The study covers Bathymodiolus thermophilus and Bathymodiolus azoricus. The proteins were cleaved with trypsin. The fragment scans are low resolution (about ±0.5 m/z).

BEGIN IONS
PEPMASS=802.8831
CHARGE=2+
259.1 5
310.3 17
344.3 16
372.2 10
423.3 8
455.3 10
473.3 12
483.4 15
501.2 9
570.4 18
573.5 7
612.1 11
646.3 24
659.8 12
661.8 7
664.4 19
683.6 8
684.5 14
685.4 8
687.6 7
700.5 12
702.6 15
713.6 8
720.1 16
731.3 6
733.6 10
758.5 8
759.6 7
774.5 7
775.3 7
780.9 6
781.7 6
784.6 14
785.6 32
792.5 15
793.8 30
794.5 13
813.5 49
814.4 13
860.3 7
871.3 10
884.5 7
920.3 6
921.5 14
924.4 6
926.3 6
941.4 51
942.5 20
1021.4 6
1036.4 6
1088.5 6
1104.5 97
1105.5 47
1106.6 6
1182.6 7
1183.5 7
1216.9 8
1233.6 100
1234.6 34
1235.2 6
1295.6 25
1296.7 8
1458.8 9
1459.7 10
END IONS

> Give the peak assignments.
ion	m/z
y2 +YK	310.3
y3 +I	423.3
y4 +F	570.4
y5 +N	684.5
y6 +E	813.5
y7 +Q	941.4
y8 +Y	1104.5
y9 +E	1233.6
y11(2+) +GI	702.6
b4	259.1
b5 +I	372.2
b6 +E	501.2
b7 +Y	664.4
b8 +Q	792.5
b9 +E	921.5
b11 +NF	1182.6
b12 +I	1295.6
b13 +Y	1458.8
y7-NH3	924.4
b6-H2O	483.4
b7-H2O	646.3
b8-H2O	774.5
b8-NH3	775.3
a5	344.3
a6	473.3
precursor-H2O(2+)	793.8
y5+i	685.4
y6+i	814.4
y7+i	942.5
y8+i	1105.5
y9+i	1234.6
b12+i	1296.7
b13+i	1459.7

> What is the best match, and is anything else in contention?
SGGGIEYQENFIYK - very high

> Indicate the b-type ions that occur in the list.
b4, b5, b6, b7, b8, b9, b11, b12 and b13.

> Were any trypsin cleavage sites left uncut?
No missed sites.